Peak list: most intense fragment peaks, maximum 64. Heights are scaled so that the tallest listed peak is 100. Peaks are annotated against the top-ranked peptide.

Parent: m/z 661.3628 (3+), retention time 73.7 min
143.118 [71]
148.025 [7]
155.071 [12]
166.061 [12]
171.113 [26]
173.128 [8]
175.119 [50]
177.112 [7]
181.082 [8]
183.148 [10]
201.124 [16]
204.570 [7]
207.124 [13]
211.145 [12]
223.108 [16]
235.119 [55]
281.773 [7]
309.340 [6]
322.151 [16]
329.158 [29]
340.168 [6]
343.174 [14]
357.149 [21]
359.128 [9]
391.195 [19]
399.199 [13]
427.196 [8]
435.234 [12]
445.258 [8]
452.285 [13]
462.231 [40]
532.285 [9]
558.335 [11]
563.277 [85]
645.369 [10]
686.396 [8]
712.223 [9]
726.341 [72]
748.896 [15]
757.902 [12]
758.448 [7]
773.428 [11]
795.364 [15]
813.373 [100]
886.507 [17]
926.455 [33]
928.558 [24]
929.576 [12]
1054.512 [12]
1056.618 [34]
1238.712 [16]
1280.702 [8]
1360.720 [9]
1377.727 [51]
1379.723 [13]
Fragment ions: 143.118 a2 | 171.113 b2 | 173.128 LS-CO internal | 175.119 y1 | 183.148 PL-CO internal | 201.124 LS internal | 207.124 PH-CO internal | 211.145 PL internal | 223.108 y4-NH3++ | 235.119 PH internal | 322.151 SPH internal | 391.195 y3 | 435.234 LSPH internal | 445.258 PHPL internal | 452.285 PLLQ internal | 462.231 y4 | 563.277 y5 | 686.396 PHPLLQ internal | 726.341 y6 | 748.896 y13-H2O++ | 757.902 y13++ | 795.364 y7-H2O | 813.373 y7 | 926.455 y8 | 928.558 b9 | 1054.512 y9 | 1056.618 b10 | 1360.720 y12-NH3 | 1377.727 y12
First choice: GLLSPHPLLQLSYTATDR (0.99)
Chemical formula: C89H144N24O27 | Theoretical neutral mass: 1981.0633 Da | Mass error: +1.7 ppm | Bond coverage: 11 of 17 | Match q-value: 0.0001 | Termini: one end was not made by the enzyme | Order not fixed by the main ion series: G1-L2, L3-P5, P7-L9, T16-D17

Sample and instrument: The biological material was derived from Homo sapiens. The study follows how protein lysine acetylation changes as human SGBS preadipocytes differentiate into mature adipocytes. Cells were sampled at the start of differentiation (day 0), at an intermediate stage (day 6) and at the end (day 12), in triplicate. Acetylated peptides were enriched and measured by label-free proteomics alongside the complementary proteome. The sample: strain: SGBS; material: differentiating adipocytes (cells); treatment: adipogenic differentiation; extract: acetyl-lysine immunoaffinity enriched peptides. Digestion protease: trypsin. Measurements were performed with Q Exactive HF as the instrument.